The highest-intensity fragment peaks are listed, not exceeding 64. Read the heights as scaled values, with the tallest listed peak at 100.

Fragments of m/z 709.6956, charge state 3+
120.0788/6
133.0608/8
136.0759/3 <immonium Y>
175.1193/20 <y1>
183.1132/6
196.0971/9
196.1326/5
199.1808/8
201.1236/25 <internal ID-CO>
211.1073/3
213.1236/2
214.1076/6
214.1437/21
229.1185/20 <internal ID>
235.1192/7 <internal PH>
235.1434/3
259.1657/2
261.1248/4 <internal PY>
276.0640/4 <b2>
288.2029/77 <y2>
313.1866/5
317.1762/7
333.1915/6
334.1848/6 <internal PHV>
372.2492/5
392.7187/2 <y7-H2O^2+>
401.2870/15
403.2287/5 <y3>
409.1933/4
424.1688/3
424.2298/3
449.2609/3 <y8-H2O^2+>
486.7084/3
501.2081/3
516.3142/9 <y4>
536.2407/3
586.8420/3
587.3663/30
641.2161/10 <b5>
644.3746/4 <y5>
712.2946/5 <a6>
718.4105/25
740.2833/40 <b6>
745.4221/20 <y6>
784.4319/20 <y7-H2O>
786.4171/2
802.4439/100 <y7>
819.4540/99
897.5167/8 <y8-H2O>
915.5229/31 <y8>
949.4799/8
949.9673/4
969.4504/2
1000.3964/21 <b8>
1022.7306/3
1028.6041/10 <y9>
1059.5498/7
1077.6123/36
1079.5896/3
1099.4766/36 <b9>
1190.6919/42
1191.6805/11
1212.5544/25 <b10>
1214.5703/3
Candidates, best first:
- DC[+57.0215]MPHVPYVLIGTQIDLR | secure, 99%
Formula: C94H151N25O27S2
Calculated monoisotopic mass: 2126.0653 Da
Precursor mass error: -0.1 ppm
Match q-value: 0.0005

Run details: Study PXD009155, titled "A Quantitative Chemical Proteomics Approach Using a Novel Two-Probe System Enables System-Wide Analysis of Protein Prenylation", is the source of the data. The study covers Homo sapiens and Mus musculus. Enzymatic digestion was performed using trypsin. Instrument of acquisition: Q Exactive.